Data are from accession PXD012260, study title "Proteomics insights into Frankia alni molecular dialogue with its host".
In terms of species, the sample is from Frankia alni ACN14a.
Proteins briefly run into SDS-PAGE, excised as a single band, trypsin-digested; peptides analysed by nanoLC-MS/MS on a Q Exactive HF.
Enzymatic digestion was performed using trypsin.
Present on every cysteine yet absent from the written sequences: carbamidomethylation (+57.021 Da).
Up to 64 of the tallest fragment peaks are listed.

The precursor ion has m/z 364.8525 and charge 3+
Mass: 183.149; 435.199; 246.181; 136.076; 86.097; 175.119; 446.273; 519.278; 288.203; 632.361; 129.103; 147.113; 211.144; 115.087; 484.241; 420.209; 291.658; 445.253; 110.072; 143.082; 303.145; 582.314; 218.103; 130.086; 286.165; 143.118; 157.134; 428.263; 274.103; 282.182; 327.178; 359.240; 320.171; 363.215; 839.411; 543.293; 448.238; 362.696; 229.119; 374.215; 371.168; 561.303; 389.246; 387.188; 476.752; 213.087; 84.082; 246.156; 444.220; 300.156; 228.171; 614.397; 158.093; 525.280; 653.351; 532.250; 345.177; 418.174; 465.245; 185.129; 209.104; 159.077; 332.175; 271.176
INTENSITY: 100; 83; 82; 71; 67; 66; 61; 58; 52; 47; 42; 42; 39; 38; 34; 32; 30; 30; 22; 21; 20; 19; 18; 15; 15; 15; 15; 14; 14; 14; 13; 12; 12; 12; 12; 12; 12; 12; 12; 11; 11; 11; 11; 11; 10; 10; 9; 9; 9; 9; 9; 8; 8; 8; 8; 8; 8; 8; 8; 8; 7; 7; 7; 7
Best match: YRDPDGTIR, probability 0.99
Modifications: none
Formula: C46H73N15O16
Calculated mass: 1091.5360 Da
Share of listed intensity explained: 37%
Bonds covered: 8 of 8
Taxon: Frankia alni
Measured neutral mass: 1091.536 Da
Order not fixed by the main ion series: none
Marked peaks:
- b3, 435.199
- Imm-Y, 136.076
- Imm-L/I, 86.097
- y1, 175.119
- y4, 446.273
- y2, 288.203
- b2-NH3, 303.145
- b3^2, 218.103
- y4-H2O, 428.263
- internal DGT, 274.103
- b2, 320.171
- y5-H2O, 543.293
- y5, 561.303
- y3, 389.246
- y7^2, 387.188
- y1-NH3, 158.093
- b4, 532.250
- b3-NH3, 418.174
- y8^2, 465.245
- y2-NH3, 271.176
Further peaks fit a co-eluting peptide: PLASDVK, 2+, precursor 365.21. Ions: y1 147.113, b2 211.144, y2 246.181, b3 282.182, y4 448.238, b5 484.241, y5 519.278, y6 632.361